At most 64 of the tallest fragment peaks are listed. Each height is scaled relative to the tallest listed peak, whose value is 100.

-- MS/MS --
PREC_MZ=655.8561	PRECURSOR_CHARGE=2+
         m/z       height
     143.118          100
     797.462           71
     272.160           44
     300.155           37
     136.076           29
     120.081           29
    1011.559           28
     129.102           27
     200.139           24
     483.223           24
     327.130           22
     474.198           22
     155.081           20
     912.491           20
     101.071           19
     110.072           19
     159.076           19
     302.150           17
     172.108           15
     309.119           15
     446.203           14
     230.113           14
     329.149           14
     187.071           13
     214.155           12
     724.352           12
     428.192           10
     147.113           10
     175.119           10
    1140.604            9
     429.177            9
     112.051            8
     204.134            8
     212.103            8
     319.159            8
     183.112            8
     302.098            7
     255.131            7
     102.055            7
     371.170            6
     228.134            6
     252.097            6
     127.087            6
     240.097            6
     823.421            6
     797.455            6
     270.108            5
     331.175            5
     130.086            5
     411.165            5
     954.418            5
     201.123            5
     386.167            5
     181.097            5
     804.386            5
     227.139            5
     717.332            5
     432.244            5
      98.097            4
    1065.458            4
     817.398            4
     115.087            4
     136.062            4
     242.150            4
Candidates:
  [Carbamidomethyl]-LEVDPNIQAVR (leaning, 75%)
  LE[Carbamidomethyl]VDPNIQAVR (doubtful, 10%)
The doubt is over which residue is modified.
Neutral mass: 1309.698 Da
Peak labels for the leading candidate:
143.118 a1+
797.462 y7+
272.160 a2+
300.155 b2+
1011.559 y9+
327.130 int DPN
912.491 y8+
101.071 imm(Q)
175.119 y1+
1140.604 y10+
102.055 imm(E)

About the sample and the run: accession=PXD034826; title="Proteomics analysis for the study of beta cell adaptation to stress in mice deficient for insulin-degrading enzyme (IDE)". The sample comes from Mus musculus. Experimental condition: strain: NOD; material: pancreatic islets. Digestion enzyme: trypsin. Spectra from timsTOF. Charge deconvolution was applied to those fragments whose charge was readable.